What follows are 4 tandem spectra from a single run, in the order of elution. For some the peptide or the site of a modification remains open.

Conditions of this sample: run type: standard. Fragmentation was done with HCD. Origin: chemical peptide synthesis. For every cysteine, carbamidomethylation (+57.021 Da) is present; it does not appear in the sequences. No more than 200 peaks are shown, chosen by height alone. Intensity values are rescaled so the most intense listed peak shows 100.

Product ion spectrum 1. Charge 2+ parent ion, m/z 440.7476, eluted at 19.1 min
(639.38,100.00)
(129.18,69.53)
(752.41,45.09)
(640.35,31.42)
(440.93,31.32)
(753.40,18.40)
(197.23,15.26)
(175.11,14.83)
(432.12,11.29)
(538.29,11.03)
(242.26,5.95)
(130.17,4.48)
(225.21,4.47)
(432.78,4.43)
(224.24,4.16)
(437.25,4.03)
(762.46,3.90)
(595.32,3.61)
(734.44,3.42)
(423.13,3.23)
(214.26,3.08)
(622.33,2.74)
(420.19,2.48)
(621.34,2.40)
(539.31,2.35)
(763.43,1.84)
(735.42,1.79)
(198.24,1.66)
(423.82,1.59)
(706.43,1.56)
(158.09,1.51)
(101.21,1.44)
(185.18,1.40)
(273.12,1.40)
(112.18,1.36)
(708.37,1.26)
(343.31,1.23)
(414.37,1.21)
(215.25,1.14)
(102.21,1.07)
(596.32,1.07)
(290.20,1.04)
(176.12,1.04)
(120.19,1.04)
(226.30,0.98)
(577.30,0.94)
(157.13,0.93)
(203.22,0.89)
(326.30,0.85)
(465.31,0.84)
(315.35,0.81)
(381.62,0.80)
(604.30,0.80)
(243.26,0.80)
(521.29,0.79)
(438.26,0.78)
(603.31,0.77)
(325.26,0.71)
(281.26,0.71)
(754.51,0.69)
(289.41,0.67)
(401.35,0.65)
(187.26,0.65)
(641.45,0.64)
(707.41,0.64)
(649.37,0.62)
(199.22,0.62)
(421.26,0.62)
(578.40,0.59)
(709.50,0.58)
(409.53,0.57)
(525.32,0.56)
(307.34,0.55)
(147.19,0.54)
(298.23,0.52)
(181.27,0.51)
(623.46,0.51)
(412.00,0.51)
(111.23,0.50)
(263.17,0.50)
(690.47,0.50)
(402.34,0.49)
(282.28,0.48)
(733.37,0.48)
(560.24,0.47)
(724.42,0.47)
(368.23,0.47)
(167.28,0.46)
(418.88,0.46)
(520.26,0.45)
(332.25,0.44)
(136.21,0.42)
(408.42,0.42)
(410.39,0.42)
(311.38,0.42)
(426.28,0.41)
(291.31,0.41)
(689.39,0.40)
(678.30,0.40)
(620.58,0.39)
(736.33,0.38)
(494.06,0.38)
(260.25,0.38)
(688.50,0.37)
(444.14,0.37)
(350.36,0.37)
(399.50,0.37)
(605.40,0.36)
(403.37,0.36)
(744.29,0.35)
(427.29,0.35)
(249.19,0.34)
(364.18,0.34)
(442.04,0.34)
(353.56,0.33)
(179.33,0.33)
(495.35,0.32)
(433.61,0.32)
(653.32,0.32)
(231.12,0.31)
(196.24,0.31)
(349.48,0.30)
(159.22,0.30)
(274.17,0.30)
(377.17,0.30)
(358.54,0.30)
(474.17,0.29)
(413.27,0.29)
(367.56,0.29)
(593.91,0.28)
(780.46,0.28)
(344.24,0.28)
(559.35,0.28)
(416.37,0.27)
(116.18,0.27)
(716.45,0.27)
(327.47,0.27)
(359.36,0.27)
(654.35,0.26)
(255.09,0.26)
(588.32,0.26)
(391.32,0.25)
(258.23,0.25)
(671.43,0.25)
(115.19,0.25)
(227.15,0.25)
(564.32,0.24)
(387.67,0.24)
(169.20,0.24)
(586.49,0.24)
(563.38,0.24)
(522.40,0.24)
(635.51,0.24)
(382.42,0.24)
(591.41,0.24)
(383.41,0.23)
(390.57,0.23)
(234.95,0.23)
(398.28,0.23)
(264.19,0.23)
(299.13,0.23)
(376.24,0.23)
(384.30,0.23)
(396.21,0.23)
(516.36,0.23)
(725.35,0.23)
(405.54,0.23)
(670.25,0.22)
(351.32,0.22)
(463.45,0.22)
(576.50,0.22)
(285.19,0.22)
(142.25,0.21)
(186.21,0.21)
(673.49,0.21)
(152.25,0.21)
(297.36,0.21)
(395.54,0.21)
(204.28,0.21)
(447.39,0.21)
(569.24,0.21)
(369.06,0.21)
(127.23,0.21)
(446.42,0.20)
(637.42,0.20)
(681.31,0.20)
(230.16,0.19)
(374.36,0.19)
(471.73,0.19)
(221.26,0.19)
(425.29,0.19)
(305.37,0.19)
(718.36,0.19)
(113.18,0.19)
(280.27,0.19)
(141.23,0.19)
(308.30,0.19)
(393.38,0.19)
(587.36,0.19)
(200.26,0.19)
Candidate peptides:
- KITTFDR (about even, 60%)
Annotated peaks:
| m/z | ion |
|---|---|
| 273.12 | y2-NH3 |
| 420.19 | y3-NH3 |

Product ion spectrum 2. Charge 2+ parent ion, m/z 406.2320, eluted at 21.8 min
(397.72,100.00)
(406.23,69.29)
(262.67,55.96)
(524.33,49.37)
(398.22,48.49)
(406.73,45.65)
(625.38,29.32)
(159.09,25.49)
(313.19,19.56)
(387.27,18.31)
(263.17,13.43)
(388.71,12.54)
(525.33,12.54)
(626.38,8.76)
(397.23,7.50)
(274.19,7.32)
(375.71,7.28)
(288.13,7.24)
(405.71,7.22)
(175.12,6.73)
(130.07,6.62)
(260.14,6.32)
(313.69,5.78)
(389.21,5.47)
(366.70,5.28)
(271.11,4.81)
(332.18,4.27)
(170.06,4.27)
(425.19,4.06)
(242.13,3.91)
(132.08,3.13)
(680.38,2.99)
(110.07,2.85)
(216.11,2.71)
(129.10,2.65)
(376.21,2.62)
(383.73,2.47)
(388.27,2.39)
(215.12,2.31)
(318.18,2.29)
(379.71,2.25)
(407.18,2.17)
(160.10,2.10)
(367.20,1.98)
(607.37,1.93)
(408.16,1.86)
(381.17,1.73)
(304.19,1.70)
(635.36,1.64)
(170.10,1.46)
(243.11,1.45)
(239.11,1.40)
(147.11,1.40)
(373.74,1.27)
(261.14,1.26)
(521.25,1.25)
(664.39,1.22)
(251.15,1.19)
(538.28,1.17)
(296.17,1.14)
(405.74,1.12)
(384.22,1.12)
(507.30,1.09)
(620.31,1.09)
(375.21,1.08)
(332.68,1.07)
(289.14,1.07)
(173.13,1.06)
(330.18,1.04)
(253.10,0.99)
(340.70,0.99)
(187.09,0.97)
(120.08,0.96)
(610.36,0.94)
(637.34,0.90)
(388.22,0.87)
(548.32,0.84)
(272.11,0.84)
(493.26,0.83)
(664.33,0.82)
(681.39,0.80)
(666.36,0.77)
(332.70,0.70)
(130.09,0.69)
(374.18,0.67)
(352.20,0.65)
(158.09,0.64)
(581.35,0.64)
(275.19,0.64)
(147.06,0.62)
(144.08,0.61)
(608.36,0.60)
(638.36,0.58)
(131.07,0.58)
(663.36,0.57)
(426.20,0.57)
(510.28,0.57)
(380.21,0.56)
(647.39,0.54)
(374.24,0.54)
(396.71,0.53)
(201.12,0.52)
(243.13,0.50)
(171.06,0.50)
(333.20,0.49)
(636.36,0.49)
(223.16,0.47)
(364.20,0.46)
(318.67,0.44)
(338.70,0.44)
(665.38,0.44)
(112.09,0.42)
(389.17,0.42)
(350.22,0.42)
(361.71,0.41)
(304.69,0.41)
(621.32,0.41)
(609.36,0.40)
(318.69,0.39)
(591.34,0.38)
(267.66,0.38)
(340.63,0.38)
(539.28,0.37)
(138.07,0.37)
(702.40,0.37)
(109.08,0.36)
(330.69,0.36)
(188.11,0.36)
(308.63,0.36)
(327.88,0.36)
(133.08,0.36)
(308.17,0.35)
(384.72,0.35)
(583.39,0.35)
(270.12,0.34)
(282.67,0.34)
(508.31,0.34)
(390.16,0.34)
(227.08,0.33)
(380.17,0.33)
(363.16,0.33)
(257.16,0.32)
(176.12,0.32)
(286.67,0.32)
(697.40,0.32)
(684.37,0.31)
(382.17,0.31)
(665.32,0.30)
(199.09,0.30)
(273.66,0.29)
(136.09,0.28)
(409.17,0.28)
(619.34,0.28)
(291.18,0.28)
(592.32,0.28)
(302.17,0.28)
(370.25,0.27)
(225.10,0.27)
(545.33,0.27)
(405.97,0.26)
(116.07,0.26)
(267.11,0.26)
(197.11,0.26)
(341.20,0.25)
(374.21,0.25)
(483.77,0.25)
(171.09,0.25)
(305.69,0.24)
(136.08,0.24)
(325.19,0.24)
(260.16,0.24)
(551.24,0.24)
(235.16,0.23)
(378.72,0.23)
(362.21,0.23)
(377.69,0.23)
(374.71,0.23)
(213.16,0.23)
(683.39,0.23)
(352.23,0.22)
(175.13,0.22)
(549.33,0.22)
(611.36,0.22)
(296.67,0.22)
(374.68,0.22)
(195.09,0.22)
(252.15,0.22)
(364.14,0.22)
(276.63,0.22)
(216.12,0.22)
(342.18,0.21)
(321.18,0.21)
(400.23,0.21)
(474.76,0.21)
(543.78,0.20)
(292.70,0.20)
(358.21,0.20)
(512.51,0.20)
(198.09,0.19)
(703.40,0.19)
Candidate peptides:
- WTHLVR (almost certain, 98%)
Chemical formula: C38H58N12O8
Annotated peaks:
| m/z | ion |
|---|---|
| 175.12 | y1 +R |
| 274.19 | y2 +V |
| 387.27 | y3 +L |
| 524.33 | y4 +H |
| 262.67 | y4²⁺ |
| 625.38 | y5 +T |
| 313.19 | y5²⁺ |
| 288.13 | b2 +WT |
| 425.19 | b3 +H |
| 538.28 | b4 +L |
| 637.34 | b5 +V |
| 158.09 | y1-NH3 |
| 257.16 | y2-NH3 |
| 370.25 | y3-NH3 |
| 507.30 | y4-NH3 |
| 607.37 | y5-H2O |
| 304.19 | y5-H2O²⁺ |
| 270.12 | b2-H2O |
| 619.34 | b5-H2O |
| 260.14 | a2 |
| 510.28 | a4 |
| 397.23 | precursor-H2O²⁺ |
| 397.72 | precursor-NH3²⁺ |
| 406.23 | precursor²⁺ |
| 213.16 | internal LV |
| 223.16 | internal HL-CO |
| 239.11 | internal TH |
| 251.15 | internal HL |
| 350.22 | internal HLV |
| 352.20 | internal THL |
| 110.07 | Imm-H |
| 112.09 | Imm-R-NH3 |
| 159.09 | Imm-W |
| 160.10 | Imm-W+i |
| 176.12 | y1+i |
| 252.15 | internal HL+i |
| 261.14 | a2+i |
| 263.17 | y4²⁺+i |
| 275.19 | y2+i |
| 289.14 | b2+i |
| 304.69 | y5-H2O²⁺+i |
| 313.69 | y5²⁺+i |
| 388.27 | y3+i |
| 398.22 | precursor-NH3²⁺+i |
| 406.73 | precursor²⁺+i |
| 426.20 | b3+i |
| 508.31 | y4-NH3+i |
| 525.33 | y4+i |
| 539.28 | b4+i |
| 626.38 | y5+i |

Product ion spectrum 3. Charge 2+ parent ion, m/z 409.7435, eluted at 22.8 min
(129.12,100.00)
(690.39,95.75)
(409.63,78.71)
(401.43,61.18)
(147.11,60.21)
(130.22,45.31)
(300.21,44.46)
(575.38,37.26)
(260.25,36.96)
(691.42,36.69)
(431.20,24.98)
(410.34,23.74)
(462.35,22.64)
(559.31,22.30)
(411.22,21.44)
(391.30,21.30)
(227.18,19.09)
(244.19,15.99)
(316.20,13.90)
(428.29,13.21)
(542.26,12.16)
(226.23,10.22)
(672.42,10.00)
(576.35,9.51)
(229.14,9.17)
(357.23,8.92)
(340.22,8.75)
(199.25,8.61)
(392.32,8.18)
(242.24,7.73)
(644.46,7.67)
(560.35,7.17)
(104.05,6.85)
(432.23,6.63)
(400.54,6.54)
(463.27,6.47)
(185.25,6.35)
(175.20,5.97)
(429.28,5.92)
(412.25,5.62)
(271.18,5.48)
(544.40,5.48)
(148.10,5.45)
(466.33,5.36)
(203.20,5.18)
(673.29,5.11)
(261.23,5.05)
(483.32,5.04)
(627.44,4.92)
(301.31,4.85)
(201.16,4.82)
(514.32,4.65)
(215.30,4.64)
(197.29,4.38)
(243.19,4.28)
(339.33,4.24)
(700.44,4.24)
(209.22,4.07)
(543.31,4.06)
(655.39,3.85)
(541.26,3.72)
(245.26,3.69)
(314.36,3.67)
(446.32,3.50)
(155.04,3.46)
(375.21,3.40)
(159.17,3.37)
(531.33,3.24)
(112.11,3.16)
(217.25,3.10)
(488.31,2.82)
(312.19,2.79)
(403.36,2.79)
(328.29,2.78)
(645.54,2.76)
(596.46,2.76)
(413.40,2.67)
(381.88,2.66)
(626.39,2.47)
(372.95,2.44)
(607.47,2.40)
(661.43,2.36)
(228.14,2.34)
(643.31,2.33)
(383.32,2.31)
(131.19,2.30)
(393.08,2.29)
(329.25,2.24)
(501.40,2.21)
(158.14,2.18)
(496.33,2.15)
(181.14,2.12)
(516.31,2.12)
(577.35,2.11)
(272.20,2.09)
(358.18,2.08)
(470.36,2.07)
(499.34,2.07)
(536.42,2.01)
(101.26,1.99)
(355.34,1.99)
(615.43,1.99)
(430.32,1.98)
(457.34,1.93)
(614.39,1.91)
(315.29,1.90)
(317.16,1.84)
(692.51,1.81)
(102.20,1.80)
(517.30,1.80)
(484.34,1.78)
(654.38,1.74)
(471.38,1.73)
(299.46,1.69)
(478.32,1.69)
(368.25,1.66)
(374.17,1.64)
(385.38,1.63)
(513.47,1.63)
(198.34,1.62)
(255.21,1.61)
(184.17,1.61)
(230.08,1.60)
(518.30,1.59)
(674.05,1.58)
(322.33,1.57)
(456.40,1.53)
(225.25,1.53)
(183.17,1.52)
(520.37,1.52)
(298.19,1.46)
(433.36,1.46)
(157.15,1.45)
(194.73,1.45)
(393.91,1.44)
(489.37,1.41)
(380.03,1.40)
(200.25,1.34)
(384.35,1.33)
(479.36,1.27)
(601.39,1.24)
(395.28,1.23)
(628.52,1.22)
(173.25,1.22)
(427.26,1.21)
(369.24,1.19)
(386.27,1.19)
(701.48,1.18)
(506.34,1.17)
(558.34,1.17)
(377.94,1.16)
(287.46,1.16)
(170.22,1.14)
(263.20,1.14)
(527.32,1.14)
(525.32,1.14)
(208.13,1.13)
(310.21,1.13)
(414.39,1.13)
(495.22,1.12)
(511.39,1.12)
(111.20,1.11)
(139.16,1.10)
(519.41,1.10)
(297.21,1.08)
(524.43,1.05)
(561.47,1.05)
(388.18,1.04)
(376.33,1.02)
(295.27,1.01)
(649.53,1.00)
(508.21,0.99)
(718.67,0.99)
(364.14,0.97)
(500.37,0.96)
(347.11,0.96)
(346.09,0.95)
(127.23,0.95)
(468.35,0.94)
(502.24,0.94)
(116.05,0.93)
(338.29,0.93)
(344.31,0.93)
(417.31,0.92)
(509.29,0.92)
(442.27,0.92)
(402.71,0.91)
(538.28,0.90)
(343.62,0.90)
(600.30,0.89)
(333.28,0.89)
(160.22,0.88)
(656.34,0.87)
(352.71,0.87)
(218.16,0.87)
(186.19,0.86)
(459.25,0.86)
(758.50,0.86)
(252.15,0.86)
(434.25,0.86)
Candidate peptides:
- KDIAMLK (about even, 55%)
Annotated peaks:
| m/z | ion |
|---|---|
| 147.11 | y1 +K |
| 690.39 | y6 |
| 558.34 | y5-NH3 |
| 542.26 | b5-NH3 |
| 654.38 | b6-H2O |
| 104.05 | Imm-M |

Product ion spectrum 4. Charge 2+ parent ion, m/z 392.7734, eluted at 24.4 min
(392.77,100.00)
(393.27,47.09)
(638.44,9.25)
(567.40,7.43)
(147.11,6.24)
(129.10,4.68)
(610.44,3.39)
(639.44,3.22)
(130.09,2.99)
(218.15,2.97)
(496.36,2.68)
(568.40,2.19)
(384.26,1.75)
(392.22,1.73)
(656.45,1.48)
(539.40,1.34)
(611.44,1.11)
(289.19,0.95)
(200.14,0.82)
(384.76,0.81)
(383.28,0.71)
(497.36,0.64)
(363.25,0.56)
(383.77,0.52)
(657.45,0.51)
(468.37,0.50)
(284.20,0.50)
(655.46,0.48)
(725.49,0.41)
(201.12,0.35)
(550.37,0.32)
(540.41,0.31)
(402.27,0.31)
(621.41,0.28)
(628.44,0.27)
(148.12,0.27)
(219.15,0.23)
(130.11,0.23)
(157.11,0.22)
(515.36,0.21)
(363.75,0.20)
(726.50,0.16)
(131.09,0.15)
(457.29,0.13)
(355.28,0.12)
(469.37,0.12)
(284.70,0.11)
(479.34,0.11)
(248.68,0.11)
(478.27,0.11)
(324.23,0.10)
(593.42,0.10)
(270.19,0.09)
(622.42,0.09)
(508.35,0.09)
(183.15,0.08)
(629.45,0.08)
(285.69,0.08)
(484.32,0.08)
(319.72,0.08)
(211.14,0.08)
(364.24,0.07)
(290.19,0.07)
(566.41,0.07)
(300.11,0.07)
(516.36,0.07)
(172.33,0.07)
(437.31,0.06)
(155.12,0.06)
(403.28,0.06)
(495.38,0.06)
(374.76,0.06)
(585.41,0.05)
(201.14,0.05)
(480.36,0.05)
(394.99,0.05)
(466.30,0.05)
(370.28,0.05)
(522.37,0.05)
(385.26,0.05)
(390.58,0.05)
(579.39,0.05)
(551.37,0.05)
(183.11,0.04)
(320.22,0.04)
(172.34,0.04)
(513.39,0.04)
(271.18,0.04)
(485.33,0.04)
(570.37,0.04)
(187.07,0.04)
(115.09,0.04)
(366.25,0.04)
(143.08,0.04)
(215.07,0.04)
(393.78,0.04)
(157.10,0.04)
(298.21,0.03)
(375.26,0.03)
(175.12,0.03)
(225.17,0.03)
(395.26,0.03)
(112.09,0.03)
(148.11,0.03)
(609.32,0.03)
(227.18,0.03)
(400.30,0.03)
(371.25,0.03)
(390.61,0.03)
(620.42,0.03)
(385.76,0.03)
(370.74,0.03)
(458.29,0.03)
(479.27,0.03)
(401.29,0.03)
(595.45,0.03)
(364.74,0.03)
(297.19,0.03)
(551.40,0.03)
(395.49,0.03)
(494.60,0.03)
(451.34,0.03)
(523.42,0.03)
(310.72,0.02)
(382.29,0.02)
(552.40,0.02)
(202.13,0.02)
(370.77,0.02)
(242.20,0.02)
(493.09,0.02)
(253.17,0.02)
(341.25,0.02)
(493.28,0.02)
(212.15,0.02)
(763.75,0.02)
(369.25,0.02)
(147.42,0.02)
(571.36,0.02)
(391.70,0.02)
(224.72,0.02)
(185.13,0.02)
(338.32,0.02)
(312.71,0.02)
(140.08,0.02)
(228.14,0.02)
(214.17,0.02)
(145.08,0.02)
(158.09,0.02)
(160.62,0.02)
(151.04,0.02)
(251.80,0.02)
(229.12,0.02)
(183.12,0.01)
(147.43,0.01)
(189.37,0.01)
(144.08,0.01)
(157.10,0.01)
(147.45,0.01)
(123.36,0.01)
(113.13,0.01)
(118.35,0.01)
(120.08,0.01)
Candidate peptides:
- RLLLAAK (almost certain, 99%)
Chemical formula: C36H69N11O8
Annotated peaks:
| m/z | ion |
|---|---|
| 147.11 | y1 +K |
| 218.15 | y2 +A |
| 289.19 | y3 +A |
| 402.27 | y4 +L |
| 515.36 | y5 +L |
| 628.44 | y6 +L |
| 270.19 | b2 +RL |
| 383.28 | b3 +L |
| 496.36 | b4 +L |
| 248.68 | b4²⁺ |
| 567.40 | b5 +A |
| 284.20 | b5²⁺ |
| 638.44 | b6 +A |
| 319.72 | b6²⁺ |
| 129.10 | y1-H2O |
| 130.09 | y1-NH3 |
| 200.14 | y2-H2O |
| 201.12 | y2-NH3 |
| 271.18 | y3-H2O |
| 253.17 | b2-NH3 |
| 366.25 | b3-NH3 |
| 479.34 | b4-NH3 |
| 550.37 | b5-NH3 |
| 620.42 | b6-H2O |
| 621.41 | b6-NH3 |
| 310.72 | b6-H2O²⁺ |
| 242.20 | a2 |
| 355.28 | a3 |
| 468.37 | a4 |
| 539.40 | a5 |
| 610.44 | a6 |
| 383.77 | precursor-H2O²⁺ |
| 384.26 | precursor-NH3²⁺ |
| 392.77 | precursor²⁺ |
| 115.09 | internal AA-CO |
| 143.08 | internal AA |
| 185.13 | internal LA |
| 227.18 | internal LL |
| 298.21 | internal LLA |
| 369.25 | internal LLAA |
| 112.09 | Imm-R-NH3 |
| 130.11 | y1-H2O+i |
| 131.09 | y1-NH3+i |
| 201.14 | y2-H2O+i |
| 202.13 | y2-NH3+i |
| 219.15 | y2+i |
| 284.70 | b5²⁺+i |
| 290.19 | y3+i |
| 320.22 | b6²⁺+i |
| 384.76 | precursor-NH3²⁺+i |
| 385.26 | precursor-NH3²⁺+2i |
| 385.76 | precursor-NH3²⁺+3i |
| 393.27 | precursor²⁺+i |
| 393.78 | precursor²⁺+2i |
| 403.28 | y4+i |
| 469.37 | a4+i |
| 497.36 | b4+i |
| 516.36 | y5+i |
| 540.41 | a5+i |
| 551.37 | b5-NH3+i |
| 568.40 | b5+i |
| 611.44 | a6+i |
| 622.42 | b6-NH3+i |
| 629.45 | y6+i |
| 639.44 | b6+i |